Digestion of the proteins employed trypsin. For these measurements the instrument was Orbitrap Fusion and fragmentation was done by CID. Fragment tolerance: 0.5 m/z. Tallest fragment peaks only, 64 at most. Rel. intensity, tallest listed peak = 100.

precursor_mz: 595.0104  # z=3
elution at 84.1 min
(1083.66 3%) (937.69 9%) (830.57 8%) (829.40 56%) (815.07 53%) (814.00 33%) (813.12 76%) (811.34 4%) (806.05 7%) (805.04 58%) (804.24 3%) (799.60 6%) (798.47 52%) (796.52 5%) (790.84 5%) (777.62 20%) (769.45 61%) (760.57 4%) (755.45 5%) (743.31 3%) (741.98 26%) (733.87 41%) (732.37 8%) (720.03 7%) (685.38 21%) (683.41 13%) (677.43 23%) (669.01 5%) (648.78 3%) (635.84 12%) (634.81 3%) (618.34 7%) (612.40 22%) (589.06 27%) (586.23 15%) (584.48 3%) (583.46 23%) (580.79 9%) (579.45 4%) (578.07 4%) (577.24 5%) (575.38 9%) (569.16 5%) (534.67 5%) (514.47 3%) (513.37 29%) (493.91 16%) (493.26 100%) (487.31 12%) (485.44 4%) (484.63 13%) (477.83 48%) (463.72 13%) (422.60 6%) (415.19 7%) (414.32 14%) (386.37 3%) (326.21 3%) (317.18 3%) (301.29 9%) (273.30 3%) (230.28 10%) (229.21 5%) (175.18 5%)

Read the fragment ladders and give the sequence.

In neutral form, the 3+ precursor at m/z 595.0104 has a mass of 1782.009 Da.

y ladder from the C-terminus, baseline water + proton = 19.018:
y1 175.18: +156.16 = R
y3 317.18: +142.00 = tentatively A + A
y5 487.31: +170.13 = possibly A + V, or G + L/I (order not shown)
y6 618.34: +131.03 = M
y7 732.37: +114.03 = N
y8 829.40: +97.03 = P
The gap from the last y ion to the whole peptide (MH+) is 953.62, which corresponds to a gap (residues unknown)

For the b series, read from the N-terminus and start from a proton (1.007):
b1 301.29: +300.28 = A with the terminal +229.16
b2 414.32: +113.03 = L/I
b3 513.37: +99.05 = V
b4 612.40: +99.03 = V
b5 683.41: +71.01 = A
b6 798.47: +115.06 = D

Joining the ladders at b 798.47 and y 829.40: 156.15 = R

The steps fix (tmt)-ALVVADRPNM[170.13 Da][142.00 Da]R, where a mass stands for residues that they leave open. L stands for leucine or isoleucine, which have the same mass.

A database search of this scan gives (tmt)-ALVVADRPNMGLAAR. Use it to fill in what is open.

GL accounts for the 170.13 gap (calc. 170.106).
AA accounts for the 142.00 gap (calc. 142.074).
Its calculated mass is 1782.014 Da, and the precursor gives 1782.009.

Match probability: 0.99
Peak labels: 175.18 y(1); 301.29 b(1); 317.18 y(3); 386.37 a(2); 414.32 b(2); 477.83 b(7) 2+; 487.31 y(5); 493.26 y(9) 2+; 513.37 b(3); 514.47 b(3) M+1; 577.24 y(11)-H2O 2+; 583.46 b(9) 2+; 586.23 y(11) 2+; 589.06 p-H2O 3+; 612.40 b(4); 618.34 y(6); 635.84 y(12) 2+; 648.78 b(10) 2+; 677.43 b(11) 2+; 683.41 b(5); 685.38 y(13) 2+; 732.37 y(7); 733.87 b(12) 2+; 741.98 y(14) 2+; 769.45 b(13) 2+; 798.47 b(6); 799.60 b(6) M+1; 805.04 b(14) 2+; 829.40 y(8); 830.57 y(8) M+1